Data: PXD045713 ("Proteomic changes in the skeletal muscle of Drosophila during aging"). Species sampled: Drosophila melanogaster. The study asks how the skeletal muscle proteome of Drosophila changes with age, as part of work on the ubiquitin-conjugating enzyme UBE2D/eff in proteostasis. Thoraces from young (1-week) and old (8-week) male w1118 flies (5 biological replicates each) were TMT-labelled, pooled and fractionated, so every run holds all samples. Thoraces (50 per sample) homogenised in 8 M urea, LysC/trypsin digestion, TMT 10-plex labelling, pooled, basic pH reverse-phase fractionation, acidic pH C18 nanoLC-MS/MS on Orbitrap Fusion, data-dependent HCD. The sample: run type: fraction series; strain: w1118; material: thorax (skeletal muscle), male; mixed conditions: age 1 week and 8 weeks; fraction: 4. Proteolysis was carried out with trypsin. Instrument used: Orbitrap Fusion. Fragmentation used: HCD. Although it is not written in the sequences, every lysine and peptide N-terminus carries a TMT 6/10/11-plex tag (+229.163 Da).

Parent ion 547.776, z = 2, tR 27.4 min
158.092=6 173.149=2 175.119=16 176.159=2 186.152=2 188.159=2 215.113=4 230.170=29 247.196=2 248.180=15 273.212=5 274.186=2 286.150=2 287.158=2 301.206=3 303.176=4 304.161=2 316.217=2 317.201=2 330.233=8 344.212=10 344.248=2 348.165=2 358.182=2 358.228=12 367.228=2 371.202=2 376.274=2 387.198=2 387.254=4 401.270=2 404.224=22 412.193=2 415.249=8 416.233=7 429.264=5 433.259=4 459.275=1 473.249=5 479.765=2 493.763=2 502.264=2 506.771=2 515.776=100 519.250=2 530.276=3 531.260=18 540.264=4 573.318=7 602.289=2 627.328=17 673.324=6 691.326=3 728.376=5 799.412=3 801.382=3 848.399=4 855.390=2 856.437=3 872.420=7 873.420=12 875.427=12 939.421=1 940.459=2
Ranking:
- QAM(+15.99)DTAGR [almost certain, 99%]
Mods: oxidation on M3; Theoretical neutral mass: 1093.5389 Da; Intensity explained: 59%; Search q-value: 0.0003; Observed mass: 1093.537 Da; Stretches of unproven order: A6-G7
Peak annotations:
m/z 175.12: y1 +R
m/z 303.18: y3 +AG
m/z 404.22: y4 +T
m/z 519.25: y5 +D
m/z 358.23: b1 +Q
m/z 429.26: b2 +A
m/z 691.33: b4 +M(+15.99)D
m/z 158.09: y1-NH3
m/z 215.11: y2-NH3
m/z 286.15: y3-NH3
m/z 387.20: y4-NH3
m/z 602.29: y6-CH4SO
m/z 673.32: y7-CH4SO
m/z 627.33: b4-CH4SO
m/z 728.38: b5-CH4SO
m/z 799.41: b6-CH4SO
m/z 856.44: b7-CH4SO
m/z 330.23: a1
m/z 401.27: a2
m/z 515.78: parent-CH4SO++
m/z 230.17: intact tag